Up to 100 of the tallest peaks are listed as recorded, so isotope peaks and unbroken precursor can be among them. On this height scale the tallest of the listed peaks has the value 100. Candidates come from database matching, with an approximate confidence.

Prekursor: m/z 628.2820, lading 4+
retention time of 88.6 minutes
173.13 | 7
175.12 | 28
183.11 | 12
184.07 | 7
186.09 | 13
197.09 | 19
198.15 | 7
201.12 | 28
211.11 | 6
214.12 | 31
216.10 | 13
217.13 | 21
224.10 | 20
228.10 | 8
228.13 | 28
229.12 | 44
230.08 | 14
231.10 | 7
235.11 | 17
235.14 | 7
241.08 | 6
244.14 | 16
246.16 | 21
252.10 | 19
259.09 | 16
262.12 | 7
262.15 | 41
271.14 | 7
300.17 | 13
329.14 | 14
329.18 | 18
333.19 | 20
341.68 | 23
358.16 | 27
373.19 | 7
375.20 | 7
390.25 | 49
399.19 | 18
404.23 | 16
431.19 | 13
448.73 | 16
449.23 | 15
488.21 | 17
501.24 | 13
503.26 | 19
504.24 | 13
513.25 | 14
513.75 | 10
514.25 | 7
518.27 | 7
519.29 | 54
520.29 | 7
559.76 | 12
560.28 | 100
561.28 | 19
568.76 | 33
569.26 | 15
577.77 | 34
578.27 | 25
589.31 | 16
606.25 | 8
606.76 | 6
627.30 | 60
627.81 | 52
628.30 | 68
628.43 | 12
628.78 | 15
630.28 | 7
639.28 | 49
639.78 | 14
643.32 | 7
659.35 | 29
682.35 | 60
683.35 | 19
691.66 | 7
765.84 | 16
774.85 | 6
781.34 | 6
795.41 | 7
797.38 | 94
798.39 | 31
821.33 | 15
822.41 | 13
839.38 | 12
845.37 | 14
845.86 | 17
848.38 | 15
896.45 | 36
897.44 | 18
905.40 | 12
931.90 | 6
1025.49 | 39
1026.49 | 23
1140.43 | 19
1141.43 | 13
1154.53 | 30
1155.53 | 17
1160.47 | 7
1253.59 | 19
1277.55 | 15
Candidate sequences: unknown
Neutral mass: 2509.099 Da

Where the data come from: Proteolysis: trypsin. Spectra were recorded on Q Exactive HF using HCD fragmentation.